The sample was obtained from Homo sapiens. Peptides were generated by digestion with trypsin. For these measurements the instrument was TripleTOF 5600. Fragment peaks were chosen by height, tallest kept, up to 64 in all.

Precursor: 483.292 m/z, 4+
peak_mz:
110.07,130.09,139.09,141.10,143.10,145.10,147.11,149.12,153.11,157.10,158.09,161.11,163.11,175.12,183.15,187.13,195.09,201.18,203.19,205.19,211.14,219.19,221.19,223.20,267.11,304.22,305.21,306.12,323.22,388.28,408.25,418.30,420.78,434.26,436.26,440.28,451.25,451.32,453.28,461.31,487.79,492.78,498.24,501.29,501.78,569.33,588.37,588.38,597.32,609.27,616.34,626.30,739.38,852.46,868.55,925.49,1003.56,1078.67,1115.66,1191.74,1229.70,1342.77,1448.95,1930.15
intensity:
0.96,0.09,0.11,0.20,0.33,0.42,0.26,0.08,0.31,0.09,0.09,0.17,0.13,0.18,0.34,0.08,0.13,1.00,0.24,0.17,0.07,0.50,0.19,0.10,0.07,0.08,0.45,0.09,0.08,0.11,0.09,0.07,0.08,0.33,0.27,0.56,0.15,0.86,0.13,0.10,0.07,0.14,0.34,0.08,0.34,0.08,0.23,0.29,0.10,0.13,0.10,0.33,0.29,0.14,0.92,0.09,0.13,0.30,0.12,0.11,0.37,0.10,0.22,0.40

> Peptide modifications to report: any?
Yes, this peptide carries an iTRAQ 8-plex tag on the N-terminus and an iTRAQ 8-plex tag on K2.

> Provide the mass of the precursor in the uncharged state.
Evaluating 4 × (m/z − 1.00728) gives 1929.139 Da.

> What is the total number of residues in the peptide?
It contains 11 residues.

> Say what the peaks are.
175.12 [y1 +R], 498.24 [y4 +GHE], 626.30 [y5 +Q], 739.38 [y6 +L], 852.46 [y7 +L], 436.26 [b1 +(itraq8)-M], 868.55 [b2 +K(itraq8)], 1078.67 [b4 +PI], 609.27 [y5-NH3], 408.25 [a1], 1930.15 [precursor], 110.07 [imm H]

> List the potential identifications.
(itraq8)-MK(itraq8)PILLQGHER
Reliability: almost certain, 99%